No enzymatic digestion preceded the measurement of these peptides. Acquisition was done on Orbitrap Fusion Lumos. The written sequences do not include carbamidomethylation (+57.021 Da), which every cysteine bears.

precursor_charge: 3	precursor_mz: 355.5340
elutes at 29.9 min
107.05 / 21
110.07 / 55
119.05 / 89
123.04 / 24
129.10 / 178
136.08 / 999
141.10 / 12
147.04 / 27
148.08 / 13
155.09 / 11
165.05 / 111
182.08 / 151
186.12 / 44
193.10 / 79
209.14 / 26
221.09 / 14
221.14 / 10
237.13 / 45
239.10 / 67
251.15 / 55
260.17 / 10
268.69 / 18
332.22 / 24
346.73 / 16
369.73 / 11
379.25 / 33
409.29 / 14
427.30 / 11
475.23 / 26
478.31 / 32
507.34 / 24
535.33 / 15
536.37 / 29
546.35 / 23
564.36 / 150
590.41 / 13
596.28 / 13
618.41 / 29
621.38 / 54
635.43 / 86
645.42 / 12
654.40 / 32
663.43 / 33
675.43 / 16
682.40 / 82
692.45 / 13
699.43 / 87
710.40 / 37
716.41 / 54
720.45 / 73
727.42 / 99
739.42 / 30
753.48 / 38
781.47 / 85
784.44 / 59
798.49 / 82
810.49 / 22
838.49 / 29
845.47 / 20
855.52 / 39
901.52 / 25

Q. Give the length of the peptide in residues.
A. 9 residues.

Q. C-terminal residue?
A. Y, that is, tyrosine.

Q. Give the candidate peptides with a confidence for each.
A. YGKKLHVGY - almost certain, 99%

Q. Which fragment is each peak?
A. 110.07 imm H; 136.08 imm Y; 182.08 y1; 186.12 internal-GK; 193.10 a2; 209.14 internal-HV-CO; 221.09 b2; 237.13 internal-HV; 239.10 y2; 251.15 internal-LH; 379.25 internal-KLH; 427.30 internal-GKKL; 475.23 y4; 478.31 internal-KLHV; 507.34 internal-KKLH; 699.43 a6; 710.40 b6-NH3; 716.41 y6; 727.42 b6; 901.52 y8

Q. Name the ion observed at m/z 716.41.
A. What appears at m/z 716.41 is y6, namely the last 6 residues (KLHVGY), charge 1+.

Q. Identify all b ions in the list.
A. b2 and b6.

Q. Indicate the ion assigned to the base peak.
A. The ion observed at m/z 136.08 is imm Y. It represents the immonium ion of tyrosine.

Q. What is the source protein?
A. Sodium/potassium-transporting ATPase subunit beta-3 (ATP1B3, P54709, Homo sapiens), residues 218 to 226.